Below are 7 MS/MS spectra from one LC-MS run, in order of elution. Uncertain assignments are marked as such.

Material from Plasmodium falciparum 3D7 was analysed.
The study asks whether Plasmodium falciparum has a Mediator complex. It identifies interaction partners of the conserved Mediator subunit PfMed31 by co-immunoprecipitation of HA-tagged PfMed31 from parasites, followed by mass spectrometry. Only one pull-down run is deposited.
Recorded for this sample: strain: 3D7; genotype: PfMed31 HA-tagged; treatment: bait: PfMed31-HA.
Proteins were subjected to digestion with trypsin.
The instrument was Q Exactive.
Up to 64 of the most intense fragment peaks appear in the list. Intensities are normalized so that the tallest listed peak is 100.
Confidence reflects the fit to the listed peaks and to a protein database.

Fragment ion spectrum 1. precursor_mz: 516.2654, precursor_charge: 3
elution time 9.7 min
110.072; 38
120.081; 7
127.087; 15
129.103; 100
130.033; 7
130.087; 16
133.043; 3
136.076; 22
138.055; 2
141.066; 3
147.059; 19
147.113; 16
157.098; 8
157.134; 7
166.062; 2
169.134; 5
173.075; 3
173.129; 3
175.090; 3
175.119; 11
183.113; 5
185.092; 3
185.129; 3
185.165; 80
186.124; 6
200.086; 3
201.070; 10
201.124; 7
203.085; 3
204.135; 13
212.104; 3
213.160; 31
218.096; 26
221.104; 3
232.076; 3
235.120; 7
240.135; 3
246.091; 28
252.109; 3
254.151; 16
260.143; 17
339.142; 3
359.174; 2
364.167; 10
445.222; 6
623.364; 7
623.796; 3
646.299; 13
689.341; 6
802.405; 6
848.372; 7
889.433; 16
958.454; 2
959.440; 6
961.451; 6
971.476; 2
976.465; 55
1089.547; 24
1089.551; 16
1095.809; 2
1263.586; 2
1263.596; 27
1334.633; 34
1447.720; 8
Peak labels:
147.113 → y1
204.135 → y2
364.167 → y3
646.299 → y6
802.405 → y7
889.433 → y8
445.222 → y8++
976.465 → y9
1089.547 → y10
1263.596 → y11
1334.633 → y12
1447.720 → y13
213.160 → b2
129.103 → y1-H2O
130.087 → y1-NH3
186.124 → y2-H2O
958.454 → y9-H2O
959.440 → y9-NH3
185.165 → a2
157.134 → int LA-CO
173.129 → int IS-CO
183.113 → int IS-H2O
185.129 → int LA
201.124 → int IS
218.096 → int AC[+71.0371]-CO
246.091 → int AC[+71.0371]
359.174 → int LAC[+71.0371]
133.043 → immonium C(cam)
Peptide candidates:
1. VLAC[+71.0371]ISSRPGQC[+57.0215]GK (0.90)
Mods: propionamide on C4 and carbamidomethylation on C12; Matched intensity: 67%; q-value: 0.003; Source protein: 40S ribosomal protein S8 (PF3D7_1408600, Q8IM10); Protein positions: 181-194

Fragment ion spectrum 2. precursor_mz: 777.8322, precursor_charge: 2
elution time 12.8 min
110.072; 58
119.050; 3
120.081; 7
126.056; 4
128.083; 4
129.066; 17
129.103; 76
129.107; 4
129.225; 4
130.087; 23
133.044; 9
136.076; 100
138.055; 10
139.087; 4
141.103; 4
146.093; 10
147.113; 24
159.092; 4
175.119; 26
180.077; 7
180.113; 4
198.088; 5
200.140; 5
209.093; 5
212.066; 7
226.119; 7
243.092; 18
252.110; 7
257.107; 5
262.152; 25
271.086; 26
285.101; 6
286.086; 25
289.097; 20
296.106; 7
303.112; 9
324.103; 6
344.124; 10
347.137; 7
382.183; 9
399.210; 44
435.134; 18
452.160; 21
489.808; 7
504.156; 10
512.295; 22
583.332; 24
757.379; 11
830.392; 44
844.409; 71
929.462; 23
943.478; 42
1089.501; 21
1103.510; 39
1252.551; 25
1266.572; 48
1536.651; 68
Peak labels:
175.119 → y1
262.152 → y2
399.210 → y3
512.295 → y4
583.332 → y5
757.379 → y6
844.409 → y7
943.478 → y8
1103.510 → y9
1266.572 → y10
289.097 → b2
452.160 → b3
382.183 → y3-NH3
271.086 → b2-H2O
435.134 → b3-NH3
296.106 → int C[+57.0215]Y-CO
324.103 → int C[+57.0215]Y
347.137 → int C[+57.0215]VS
110.072 → immonium H
133.044 → immonium C(cam)
136.076 → immonium Y
Peptide candidates:
1. QC[+57.0215]YC[+57.0215]VSC[+71.0371]AIHSR (0.90)
Mods: carbamidomethylation on C2, carbamidomethylation on C4 and propionamide on C7; Matched intensity: 55%; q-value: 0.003; Source protein: 40S ribosomal protein S26 (PF3D7_0217800, O96258); Protein positions: 71-82

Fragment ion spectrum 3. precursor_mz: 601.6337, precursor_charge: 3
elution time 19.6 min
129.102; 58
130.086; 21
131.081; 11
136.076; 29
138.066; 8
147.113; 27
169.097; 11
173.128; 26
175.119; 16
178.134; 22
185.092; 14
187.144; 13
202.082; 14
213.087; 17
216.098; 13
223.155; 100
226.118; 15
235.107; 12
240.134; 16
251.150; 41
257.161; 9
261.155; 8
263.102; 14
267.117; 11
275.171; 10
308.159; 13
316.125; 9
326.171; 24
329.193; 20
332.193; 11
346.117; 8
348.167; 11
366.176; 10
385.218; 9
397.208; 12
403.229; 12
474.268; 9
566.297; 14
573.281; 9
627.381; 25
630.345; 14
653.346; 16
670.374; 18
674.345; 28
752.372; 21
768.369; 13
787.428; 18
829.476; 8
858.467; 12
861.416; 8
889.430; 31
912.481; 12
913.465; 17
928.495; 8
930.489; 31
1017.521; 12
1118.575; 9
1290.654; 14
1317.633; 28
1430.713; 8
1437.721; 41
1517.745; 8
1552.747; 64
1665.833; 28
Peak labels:
175.119 → y1
329.193 → y3
670.374 → y7
930.489 → y9
1017.521 → y10
1118.575 → y11
1290.654 → y13
1437.721 → y14
1552.747 → y15
1665.833 → y16
251.150 → b2
366.176 → b3
653.346 → y7-NH3
913.465 → y9-NH3
348.167 → b3-H2O
768.369 → b7-H2O
223.155 → a2
Peptide candidates:
1. HIDFATTSP[+15.9949]FGGARPGR (0.75)

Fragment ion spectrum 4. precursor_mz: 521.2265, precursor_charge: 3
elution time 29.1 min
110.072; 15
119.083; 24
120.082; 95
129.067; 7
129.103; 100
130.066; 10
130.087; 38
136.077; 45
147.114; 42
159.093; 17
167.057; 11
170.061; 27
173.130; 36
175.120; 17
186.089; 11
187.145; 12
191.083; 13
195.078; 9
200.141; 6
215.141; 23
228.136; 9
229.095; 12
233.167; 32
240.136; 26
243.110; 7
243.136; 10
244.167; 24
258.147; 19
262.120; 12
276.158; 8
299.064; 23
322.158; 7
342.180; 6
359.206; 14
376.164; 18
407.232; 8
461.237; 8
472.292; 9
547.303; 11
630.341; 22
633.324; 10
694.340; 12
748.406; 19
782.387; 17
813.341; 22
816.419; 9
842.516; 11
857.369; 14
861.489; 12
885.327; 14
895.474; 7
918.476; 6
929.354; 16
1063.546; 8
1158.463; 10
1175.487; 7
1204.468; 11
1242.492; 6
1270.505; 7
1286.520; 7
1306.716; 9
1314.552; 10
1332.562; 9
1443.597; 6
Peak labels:
147.114 → y1
276.158 → y2
461.237 → y4
633.324 → y6
1332.562 → y11
929.354 → b7
1158.463 → b10
1286.520 → b11
129.103 → y1-H2O
130.087 → y1-NH3
258.147 → y2-H2O
130.066 → y2-NH3++
1314.552 → y11-H2O
1443.597 → y12-NH3
120.082 → immonium F
159.093 → immonium W
Peptide candidates:
1. TQFNVWDTAGQEK, carrying a potassium ion in place of a proton (+37.956 Da) at an undetermined site (0.90)
Source protein: GTP-binding nuclear protein Ran (P38545); Protein positions: 58-70

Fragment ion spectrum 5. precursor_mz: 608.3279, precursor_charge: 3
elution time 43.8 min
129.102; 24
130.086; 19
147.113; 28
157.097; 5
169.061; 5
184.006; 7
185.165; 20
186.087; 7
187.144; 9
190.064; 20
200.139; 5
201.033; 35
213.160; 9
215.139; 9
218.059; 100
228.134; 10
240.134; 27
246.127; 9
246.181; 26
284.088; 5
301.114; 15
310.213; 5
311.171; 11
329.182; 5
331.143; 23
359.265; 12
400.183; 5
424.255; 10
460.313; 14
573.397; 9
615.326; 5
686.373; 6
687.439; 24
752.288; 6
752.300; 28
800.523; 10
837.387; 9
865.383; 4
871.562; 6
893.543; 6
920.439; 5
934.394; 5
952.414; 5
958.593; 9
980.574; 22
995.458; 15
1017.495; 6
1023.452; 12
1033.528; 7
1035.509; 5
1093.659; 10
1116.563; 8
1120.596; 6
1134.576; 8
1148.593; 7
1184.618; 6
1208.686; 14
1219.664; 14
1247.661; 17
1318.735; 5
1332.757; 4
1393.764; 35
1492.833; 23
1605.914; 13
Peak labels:
147.113 → y1
246.181 → y2
359.265 → y3
460.313 → y4
573.397 → y5
687.439 → y6
800.523 → y7
871.562 → y8
958.593 → y9
1208.686 → y11
1393.764 → y13
1492.833 → y14
1605.914 → y15
218.059 → b2
331.143 → b3
752.300 → b7
865.383 → b8
952.414 → b9
1023.452 → b10
129.102 → y1-H2O
130.086 → y1-NH3
1318.735 → y12-H2O
190.064 → a2
837.387 → a8
995.458 → a10
157.097 → int VG
185.165 → int IV-CO
186.087 → int GQ
187.144 → int LT-CO
200.139 → int LN-CO
213.160 → int IV
215.139 → int LT
228.134 → int LN
311.171 → int NLT-H2O
329.182 → int NLT
Peptide candidates:
1. GC[+57.0215]IVGQDLSALNLTLVK and a sodium ion in place of a proton (+21.982 Da), position not fixed by the fragments (0.90)
Source protein: 40S ribosomal protein S6 (PF3D7_1342000, Q8IDR9); Protein positions: 99-115

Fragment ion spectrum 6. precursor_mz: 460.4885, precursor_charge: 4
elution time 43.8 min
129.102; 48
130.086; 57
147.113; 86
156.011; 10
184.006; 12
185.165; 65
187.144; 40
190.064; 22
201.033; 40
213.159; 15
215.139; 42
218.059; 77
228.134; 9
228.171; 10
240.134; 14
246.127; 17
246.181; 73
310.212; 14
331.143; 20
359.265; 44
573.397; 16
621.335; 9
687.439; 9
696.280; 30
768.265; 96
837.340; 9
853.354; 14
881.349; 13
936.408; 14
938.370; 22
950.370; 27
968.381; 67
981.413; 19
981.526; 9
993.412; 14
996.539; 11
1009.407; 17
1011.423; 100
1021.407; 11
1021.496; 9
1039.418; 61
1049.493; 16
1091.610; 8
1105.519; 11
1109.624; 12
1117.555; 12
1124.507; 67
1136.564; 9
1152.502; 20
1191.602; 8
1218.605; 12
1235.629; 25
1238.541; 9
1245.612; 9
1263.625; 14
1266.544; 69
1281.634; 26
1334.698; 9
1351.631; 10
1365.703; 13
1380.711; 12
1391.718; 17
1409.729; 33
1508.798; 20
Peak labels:
147.113 → y1
246.181 → y2
359.265 → y3
573.397 → y5
687.439 → y6
1409.729 → y13
1508.798 → y14
218.059 → b2
331.143 → b3
768.265 → b7
881.349 → b8
968.381 → b9
1039.418 → b10
1152.502 → b11
1266.544 → b12
129.102 → y1-H2O
130.086 → y1-NH3
228.171 → y2-H2O
1334.698 → y12-H2O
1391.718 → y13-H2O
950.370 → b9-H2O
1021.407 → b10-H2O
190.064 → a2
853.354 → a8
1011.423 → a10
1124.507 → a11
185.165 → int IV-CO
187.144 → int LT-CO
213.159 → int IV
215.139 → int LT
228.134 → int LN
Peptide candidates:
1. GC[+57.0215]IVGQDLSALNLTLVK + a calcium ion in place of two protons (+37.947 Da) (site open) (0.90)
Source protein: 40S ribosomal protein S6 (PF3D7_1342000, Q8IDR9); Protein positions: 99-115

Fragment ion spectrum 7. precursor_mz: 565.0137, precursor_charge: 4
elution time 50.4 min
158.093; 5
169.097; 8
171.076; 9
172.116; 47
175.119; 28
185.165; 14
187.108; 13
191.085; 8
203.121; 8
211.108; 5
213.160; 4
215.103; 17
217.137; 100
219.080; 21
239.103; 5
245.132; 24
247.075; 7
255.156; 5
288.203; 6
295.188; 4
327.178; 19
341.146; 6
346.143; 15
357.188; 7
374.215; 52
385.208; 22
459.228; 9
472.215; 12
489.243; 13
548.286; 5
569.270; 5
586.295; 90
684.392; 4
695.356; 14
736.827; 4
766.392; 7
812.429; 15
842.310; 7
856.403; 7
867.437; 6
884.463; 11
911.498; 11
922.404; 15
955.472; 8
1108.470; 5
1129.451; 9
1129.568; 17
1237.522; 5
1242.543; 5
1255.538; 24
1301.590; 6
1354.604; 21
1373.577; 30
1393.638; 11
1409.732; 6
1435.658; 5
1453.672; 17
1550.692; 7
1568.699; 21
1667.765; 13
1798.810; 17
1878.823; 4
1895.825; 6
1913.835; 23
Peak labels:
175.119 → y1
374.215 → y3
489.243 → y4
586.295 → y5
884.463 → y8
1108.470 → y10
1255.538 → y11
1354.604 → y12
1453.672 → y13
1568.699 → y14
1667.765 → y15
1798.810 → y16
1913.835 → y17
245.132 → b2
459.228 → b4
1373.577 → b12
158.093 → y1-NH3
357.188 → y3-NH3
472.215 → y4-NH3
569.270 → y5-NH3
867.437 → y8-NH3
1237.522 → y11-H2O
1435.658 → y13-H2O
1550.692 → y14-H2O
1895.825 → y17-H2O
217.137 → a2
185.165 → int LV-CO
187.108 → int VD-CO
213.160 → int LV
215.103 → int VD
219.080 → int DM-CO
247.075 → int DM
341.146 → int QPD
346.143 → int VDM
Peptide candidates:
1. MLVDMVDVVFADVAQPDQAR and a calcium ion in place of two protons (+37.947 Da), position not fixed by the fragments (0.90)
Source protein: rRNA 2'-O-methyltransferase fibrillarin (PF3D7_1407100, Q8IM23); Protein positions: 229-248